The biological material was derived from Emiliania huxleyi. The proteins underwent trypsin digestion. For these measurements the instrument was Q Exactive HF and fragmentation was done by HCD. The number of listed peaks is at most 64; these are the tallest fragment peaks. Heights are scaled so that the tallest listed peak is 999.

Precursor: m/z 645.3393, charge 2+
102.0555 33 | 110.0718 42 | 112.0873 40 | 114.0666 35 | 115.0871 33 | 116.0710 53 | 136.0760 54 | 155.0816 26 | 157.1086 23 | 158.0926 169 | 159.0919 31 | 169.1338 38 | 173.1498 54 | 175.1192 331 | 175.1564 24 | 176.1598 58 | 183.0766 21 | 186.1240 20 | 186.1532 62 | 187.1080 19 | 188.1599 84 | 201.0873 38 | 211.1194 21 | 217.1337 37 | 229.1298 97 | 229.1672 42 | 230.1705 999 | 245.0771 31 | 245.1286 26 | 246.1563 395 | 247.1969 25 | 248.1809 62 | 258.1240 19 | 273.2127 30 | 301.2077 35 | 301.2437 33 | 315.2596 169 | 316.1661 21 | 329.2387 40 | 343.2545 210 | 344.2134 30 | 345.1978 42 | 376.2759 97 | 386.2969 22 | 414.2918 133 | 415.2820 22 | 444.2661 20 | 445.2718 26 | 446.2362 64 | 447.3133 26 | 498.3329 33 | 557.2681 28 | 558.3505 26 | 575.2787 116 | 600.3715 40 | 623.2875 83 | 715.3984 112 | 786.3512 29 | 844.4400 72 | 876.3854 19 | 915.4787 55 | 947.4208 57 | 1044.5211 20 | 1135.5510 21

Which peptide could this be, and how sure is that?
(+229.16)-IAWDEAEAR - almost certain, 99%

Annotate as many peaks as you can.
230.1705: intact tag
246.1563: y2
175.1192: y1
343.2545: b1
315.2596: a1
158.0926: y1-NH3
414.2918: b2
575.2787: y5
715.3984: b4
229.1298: y2-NH3
844.4400: b5
446.2362: y4
947.4208: y8
915.4787: b6
600.3715: b3
112.0873: Imm-R-NH3
201.0873: int(EA)
102.0555: Imm-E
245.0771: int(DE)
159.0919: Imm-W
557.2681: y5-H2O
157.1086: y1-H2O
386.2969: a2
183.0766: int(EA-H2O)
1044.5211: b7
876.3854: y7
258.1240: int(AW)

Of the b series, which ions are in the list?
b1, b2, b3, b4, b5, b6 and b7.